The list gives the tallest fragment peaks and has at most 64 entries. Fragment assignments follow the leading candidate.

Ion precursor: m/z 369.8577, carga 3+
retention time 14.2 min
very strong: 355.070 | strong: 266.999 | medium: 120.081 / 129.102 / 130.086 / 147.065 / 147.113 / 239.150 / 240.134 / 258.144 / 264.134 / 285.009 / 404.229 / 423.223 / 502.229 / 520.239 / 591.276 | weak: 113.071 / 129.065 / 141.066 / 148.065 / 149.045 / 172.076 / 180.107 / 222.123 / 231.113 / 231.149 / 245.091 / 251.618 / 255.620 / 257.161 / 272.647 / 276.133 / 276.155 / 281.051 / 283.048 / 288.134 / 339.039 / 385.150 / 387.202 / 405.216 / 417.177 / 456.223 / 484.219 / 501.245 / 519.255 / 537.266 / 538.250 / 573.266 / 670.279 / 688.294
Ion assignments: none
Best candidate: unidentified
Precursor neutral mass: 1106.551 Da

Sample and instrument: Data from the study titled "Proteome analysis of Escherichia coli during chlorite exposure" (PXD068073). Source species: Escherichia coli. Protein digestion was performed with trypsin. Data acquired on Orbitrap Astral.